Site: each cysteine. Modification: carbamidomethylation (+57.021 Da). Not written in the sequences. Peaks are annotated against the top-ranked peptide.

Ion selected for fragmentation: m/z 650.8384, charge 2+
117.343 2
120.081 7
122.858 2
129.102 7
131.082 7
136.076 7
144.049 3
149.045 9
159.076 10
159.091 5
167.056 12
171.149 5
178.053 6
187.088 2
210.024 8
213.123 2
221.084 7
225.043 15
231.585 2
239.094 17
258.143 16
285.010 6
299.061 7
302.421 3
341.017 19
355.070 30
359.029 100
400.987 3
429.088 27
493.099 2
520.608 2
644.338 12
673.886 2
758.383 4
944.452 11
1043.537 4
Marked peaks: 129.10 = y1-H2O, 131.08 = a2, 159.08 = b2, 159.09 = W immonium, 258.14 = b3, 644.34 = y5, 758.38 = y6, 944.45 = y7, 1043.54 = y8
Possible sequences: {"SAVVWNPWVDK": "99%"}
Calculated mass: 1299.6612 Da; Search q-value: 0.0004

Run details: The digest was prepared with trypsin. What were the spectra measured on? Orbitrap Fusion. Multiply charged fragments may be listed at their singly charged m/z, since the data were charge-deconvoluted.